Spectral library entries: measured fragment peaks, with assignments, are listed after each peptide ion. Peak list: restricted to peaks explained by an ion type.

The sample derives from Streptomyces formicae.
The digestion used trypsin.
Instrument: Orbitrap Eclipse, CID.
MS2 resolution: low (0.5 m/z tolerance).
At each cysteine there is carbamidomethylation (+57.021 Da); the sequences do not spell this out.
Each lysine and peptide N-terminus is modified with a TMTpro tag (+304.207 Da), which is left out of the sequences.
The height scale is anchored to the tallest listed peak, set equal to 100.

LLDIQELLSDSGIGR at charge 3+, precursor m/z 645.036
232.1 13 y_2
345.2 6 y_3
402.2 22 y_4
403.2 4 y_4 iso1
489.3 16 y_5
508.8 52 b_6^2
565.4 80 b_7^2
586.3 6 y_6-H2O
604.4 29 y_6
605.2 5 y_6 iso1
622.0 100 b_8^2
635.8 16 y_12-NH3^2 or y_12-H2O^2
665.4 23 b_9^2
673.3 8 y_7-H2O
691.4 57 y_7
692.4 13 y_7 iso1
759.5 12 b_4
766.5 23 b_11^2
785.9 20 b_12-H2O^2
795.1 7 b_12^2
804.5 23 y_8
805.4 8 y_8 iso1
851.4 34 b_13^2
880.0 7 b_14^2
917.5 4 y_9
1016.6 13 b_6
1017.6 4 b_6 iso1
1046.6 4 y_10
1129.7 4 b_7
Conf.: 99%

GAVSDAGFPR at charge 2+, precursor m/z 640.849
255.1 5 y_2-NH3
362.2 3 b_1
433.2 5 b_2
514.3 8 b_3-H2O
532.5 2 b_3
547.3 100 y_5
619.3 4 b_4
632.0 19 parent-H2O^2
734.4 94 b_5
735.5 4 b_5 iso1
749.3 4 y_7
805.5 2 b_6
862.5 7 b_7
919.4 3 y_9
981.5 2 a_8
1009.5 10 b_8
Conf.: 99%